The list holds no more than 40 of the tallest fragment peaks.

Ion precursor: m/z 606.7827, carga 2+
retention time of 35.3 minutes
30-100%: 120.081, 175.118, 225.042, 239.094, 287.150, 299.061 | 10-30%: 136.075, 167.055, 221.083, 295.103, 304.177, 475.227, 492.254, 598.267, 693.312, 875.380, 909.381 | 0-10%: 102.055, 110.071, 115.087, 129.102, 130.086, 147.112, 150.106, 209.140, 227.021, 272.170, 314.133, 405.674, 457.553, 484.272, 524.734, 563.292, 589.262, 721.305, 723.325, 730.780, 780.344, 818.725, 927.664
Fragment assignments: immonium E = 102.055, immonium F = 120.081, immonium Y = 136.075, y1 = 175.118, b2-NH3 = 287.150, b2 = 304.177, y4-NH3 = 475.227, y4 = 492.254, y9-NH3^2+ = 524.734, y5 = 563.292, p-NH3^2+ = 598.267, a6 = 693.312, b6 = 721.305, y6 = 723.325, y7 = 780.344, b8 = 875.380, y8 = 909.381
Proposed sequence: FREGC[Carbamidomethyl]APGYR
Chance of being right: 99%
Modified residues: carbamidomethylation on C5
Elemental formula: C52H77N17O15S
Error: +0.2 ppm
Share of listed intensity explained: 45%
Bond coverage: 7 of 9
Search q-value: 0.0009
Observed mass: 1211.551 Da
Termini: one end was not made by the enzyme

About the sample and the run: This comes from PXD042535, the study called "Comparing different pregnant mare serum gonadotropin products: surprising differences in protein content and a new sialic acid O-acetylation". The sample was sourced from Equus caballus. Sample conditions: material: pregnant mare serum gonadotropin product; product: company D. Digestion was done with trypsin. Acquisition was done on Q Exactive.